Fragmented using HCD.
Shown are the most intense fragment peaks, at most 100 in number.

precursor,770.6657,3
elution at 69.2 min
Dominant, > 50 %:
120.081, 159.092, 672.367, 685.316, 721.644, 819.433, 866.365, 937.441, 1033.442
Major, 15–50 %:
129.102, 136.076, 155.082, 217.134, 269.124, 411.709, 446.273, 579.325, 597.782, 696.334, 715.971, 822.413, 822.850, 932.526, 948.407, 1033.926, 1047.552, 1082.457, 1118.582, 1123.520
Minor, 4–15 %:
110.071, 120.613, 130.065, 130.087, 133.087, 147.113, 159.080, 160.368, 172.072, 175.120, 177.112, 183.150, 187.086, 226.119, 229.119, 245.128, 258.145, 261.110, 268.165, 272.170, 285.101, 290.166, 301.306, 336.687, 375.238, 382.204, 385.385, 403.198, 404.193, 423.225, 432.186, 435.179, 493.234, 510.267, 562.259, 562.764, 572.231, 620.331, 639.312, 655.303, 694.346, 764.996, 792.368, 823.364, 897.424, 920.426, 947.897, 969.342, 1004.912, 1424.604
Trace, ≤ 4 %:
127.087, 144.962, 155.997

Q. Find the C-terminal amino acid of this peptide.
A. Lysine, symbol K.

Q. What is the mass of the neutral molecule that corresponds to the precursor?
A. Neutral mass: 2308.975 Da; formula: (m/z − 1.00728) × 3.

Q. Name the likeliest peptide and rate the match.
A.
* FPGNYSGYDDAWDQDRFEK	99%

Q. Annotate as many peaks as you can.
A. 721.644 is y18^3+ | 937.441 is y7 | 866.365 is y14^2+ | 1033.442 is y17^2+ | 159.092 is immonium W | 120.081 is immonium F | 822.850 is y13^2+ | 822.413 is y6 | 136.076 is immonium Y | 579.325 is y4 | 129.102 is y1-18 | 269.124 is PGN internal | 597.782 is y9^2+ | 217.134 is a2 | 155.082 is PG internal | 411.709 is y6^2+ | 1123.520 is y8 | 147.113 is y1 | 947.897 is y15^2+ | 562.764 is y8^2+ 13C | 1004.912 is y16^2+ | 130.087 is y1-17 | 655.303 is y10^2+ | 562.259 is y8^2+ | 290.166 is y4^2+ | 1424.604 is y11 | 172.072 is GN internal | 694.346 is y5 | 764.996 is parent-17^3+ | 432.186 is PGNY internal | 403.198 is y6-17^2+ | 245.128 is b2 | 258.145 is y2-18 | 423.225 is y3 | 127.087 is PG-28 internal